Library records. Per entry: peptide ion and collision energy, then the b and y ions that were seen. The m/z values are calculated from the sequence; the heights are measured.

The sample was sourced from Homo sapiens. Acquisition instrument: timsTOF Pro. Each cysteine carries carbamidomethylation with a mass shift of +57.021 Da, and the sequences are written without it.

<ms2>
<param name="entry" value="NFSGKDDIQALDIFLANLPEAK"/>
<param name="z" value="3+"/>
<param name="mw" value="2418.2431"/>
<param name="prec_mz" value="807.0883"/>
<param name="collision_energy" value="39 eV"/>
<x>262.119 347.193 349.151 382.664 428.250 444.245 503.235 534.267 538.754 557.329 558.327 595.296 649.294 652.810 671.372 672.382 709.352 742.409 764.321 828.472 855.493 877.405 931.968 943.499 988.510 1002.562 1005.464 1076.501 1079.573 1115.646 1189.585 1230.673 1304.612 1417.696</x>
<rel>40 43 34 47 37 41 48 38 37 40 37 32 29 56 79 32 75 100 24 25 64 29 54 11 31 30 29 52 35 22 28 15 24 18</rel>
<ion>"b2" "y3" "b3" "b7 2+" "y8 2+" "y4" "b9 2+" "b5" "b10 2+" "y5" "y10 2+" "b11 2+" "b6" "b12 2+" "y6" "y12 2+" "b13 2+" "y7" "b7" "y15 2+" "y8" "b8" "b17 2+" "y17 2+" "b18 2+" "y9" "b9" "b10" "y20 2+" "y10" "b11" "y11" "b12" "b13"</ion>
</ms2>

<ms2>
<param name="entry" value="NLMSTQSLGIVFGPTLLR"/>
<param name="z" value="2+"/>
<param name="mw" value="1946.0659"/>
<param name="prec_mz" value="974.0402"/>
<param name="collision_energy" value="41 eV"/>
<x>359.175 446.207 599.388 656.409 675.313 762.345 803.477 875.429 902.546 932.451 1015.630 1045.535 1072.651 1185.735 1272.767 1291.672 1400.826 1588.906</x>
<rel>100 70 74 39 47 64 67 64 62 64 36 45 91 48 56 45 28 60</rel>
<ion>"b3" "b4" "y5" "y6" "b6" "b7" "y7" "b8" "y8" "b9" "y9" "b10" "y10" "y11" "y12" "b12" "y13" "y15"</ion>
</ms2>

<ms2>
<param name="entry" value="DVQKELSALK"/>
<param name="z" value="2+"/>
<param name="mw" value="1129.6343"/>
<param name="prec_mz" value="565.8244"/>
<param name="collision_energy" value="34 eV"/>
<x>418.266 531.350 600.299 660.393 788.488 800.415 916.546 984.536</x>
<rel>93 100 100 55 41 55 96 100</rel>
<ion>"y4" "y5" "b5" "y6" "y7" "b7" "y8" "b9"</ion>
</ms2>

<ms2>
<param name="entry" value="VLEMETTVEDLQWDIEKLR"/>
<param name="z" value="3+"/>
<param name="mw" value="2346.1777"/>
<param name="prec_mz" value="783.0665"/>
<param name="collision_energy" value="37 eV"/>
<x>213.160 342.202 473.243 545.341 658.425 722.875 772.409 773.452 822.933 873.457 937.978 959.531 1003.499 1068.020 1087.589 1124.562 1147.519 1200.674 1315.700</x>
<rel>100 56 58 55 54 67 41 40 63 30 29 52 51 44 39 69 64 16 46</rel>
<ion>"b2" "b3" "b4" "y4" "y5" "y11 2+" "y12 2+" "y6" "y13 2+" "y14 2+" "y15 2+" "y7" "y16 2+" "y17 2+" "y8" "y18 2+" "b10" "y9" "y10"</ion>
</ms2>

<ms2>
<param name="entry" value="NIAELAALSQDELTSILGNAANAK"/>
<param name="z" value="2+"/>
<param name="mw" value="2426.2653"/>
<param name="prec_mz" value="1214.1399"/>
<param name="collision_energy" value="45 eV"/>
<x>474.267 541.298 612.335 645.331 683.372 758.416 796.456 883.488 1011.547 1368.701</x>
<rel>54 87 35 100 70 42 46 40 54 44</rel>
<ion>"y5" "b5" "b6" "y7" "b7" "y8" "b8" "b9" "b10" "b13"</ion>
</ms2>

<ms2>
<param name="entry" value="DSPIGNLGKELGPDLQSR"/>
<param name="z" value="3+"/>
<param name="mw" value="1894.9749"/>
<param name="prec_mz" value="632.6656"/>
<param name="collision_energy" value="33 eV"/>
<x>358.190 390.210 584.267 618.321 697.352 713.886 715.373 742.397 772.395 798.939 847.465 885.479 1011.511 1014.521 1142.616 1199.638</x>
<rel>63 71 49 48 38 71 49 75 36 72 100 63 44 34 34 43</rel>
<ion>"y6 2+" "y3" "b6" "y5" "b7" "y13 2+" "y6" "y14 2+" "y7" "y15 2+" "y16 2+" "y8" "b10" "y9" "y10" "y11"</ion>
</ms2>

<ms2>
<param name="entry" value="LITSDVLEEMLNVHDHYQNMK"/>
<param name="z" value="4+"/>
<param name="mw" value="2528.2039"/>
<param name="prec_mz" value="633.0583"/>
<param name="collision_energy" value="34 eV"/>
<x>278.153 520.255 586.269 629.350 643.291 683.318 765.353 820.377 829.874 894.396 935.404 1072.463 1171.531</x>
<rel>99 43 95 81 66 64 100 41 78 83 61 24 31</rel>
<ion>"y2" "y4" "y9 2+" "b6" "y10 2+" "y5" "y12 2+" "y6" "y13 2+" "y14 2+" "y7" "y8" "y9"</ion>
</ms2>

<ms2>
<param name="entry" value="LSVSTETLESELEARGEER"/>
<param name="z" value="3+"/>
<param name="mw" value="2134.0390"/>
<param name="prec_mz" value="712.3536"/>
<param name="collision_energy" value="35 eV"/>
<x>304.162 480.249 588.286 617.314 652.807 709.350 717.364 759.873 824.395 874.919 918.435 959.490 967.969 1011.485 1175.565 1176.563</x>
<rel>69 79 50 48 89 46 32 72 55 52 57 46 100 41 30 61</rel>
<ion>"y2" "y8 2+" "y10 2+" "b6" "y11 2+" "y12 2+" "y6" "y13 2+" "y14 2+" "y15 2+" "y16 2+" "y8" "y17 2+" "y18 2+" "y10" "b11"</ion>
</ms2>

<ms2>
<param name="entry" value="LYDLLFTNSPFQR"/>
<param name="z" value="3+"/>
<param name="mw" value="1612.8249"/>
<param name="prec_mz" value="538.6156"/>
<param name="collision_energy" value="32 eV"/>
<x>303.178 505.266 634.331 750.878 1067.541</x>
<rel>79 83 100 53 74</rel>
<ion>"y2" "b4" "y5" "y12 2+" "b9"</ion>
</ms2>

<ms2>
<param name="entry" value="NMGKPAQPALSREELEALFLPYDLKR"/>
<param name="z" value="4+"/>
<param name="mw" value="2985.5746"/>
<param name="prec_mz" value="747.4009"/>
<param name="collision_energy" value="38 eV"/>
<x>246.091 303.112 303.214 396.224 416.298 431.207 448.226 452.766 528.260 531.325 582.842 694.388 727.356 739.424 791.441 811.920 868.467 876.441 904.525 911.959 968.501 990.033 1042.036 1051.594 1095.562 1130.620</x>
<rel>18 19 15 49 14 11 12 20 20 16 23 11 15 5 100 19 9 26 9 27 24 18 16 6 10 18</rel>
<ion>"b2" "b3" "y2" "y6 2+" "y3" "b4" "b9 2+" "y7 2+" "b5" "y4" "y9 2+" "y5" "b7" "y12 2+" "y6" "b15 2+" "y14 2+" "b16 2+" "y7" "b17 2+" "b18 2+" "y16 2+" "b19 2+" "y8" "b11" "y19 2+"</ion>
</ms2>

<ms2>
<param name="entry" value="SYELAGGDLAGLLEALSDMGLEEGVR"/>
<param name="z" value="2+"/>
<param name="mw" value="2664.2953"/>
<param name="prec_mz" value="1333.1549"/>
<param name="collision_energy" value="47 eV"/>
<x>460.251 564.266 589.294 678.309 702.378 759.400 890.440 906.420 1147.563 1205.583 1276.620</x>
<rel>94 40 46 51 39 49 65 35 100 48 84</rel>
<ion>"y4" "b5" "y5" "b7" "y6" "y7" "y8" "b9" "b12" "y11" "y12"</ion>
</ms2>

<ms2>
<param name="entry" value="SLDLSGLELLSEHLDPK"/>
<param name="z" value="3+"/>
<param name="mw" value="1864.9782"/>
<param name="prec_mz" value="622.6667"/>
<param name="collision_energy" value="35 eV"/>
<x>244.166 316.150 429.234 472.277 609.336 719.383 738.378 815.415 825.410 833.438 928.499 938.494 1051.578 1180.621 1350.726</x>
<rel>100 79 74 41 71 97 44 32 65 55 60 51 55 47 25</rel>
<ion>"y2" "b3" "b4" "y4" "y5" "y13 2+" "y6" "b8" "y7" "y15 2+" "b9" "y8" "y9" "y10" "y12"</ion>
</ms2>

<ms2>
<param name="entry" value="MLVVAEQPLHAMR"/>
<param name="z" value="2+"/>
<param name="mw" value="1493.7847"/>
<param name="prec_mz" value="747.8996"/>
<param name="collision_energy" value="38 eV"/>
<x>245.132 306.159 344.200 377.197 443.269 514.255 514.306 643.348 724.392 852.451 868.460 981.493 981.544 1052.531 1151.599 1250.667</x>
<rel>79 77 54 47 62 74 59 31 63 51 66 100 52 49 48 47</rel>
<ion>"b2" "y2" "b3" "y3" "b4" "y4" "b5" "b6" "y6" "y7" "b8" "y8" "b9" "y9" "y10" "y11"</ion>
</ms2>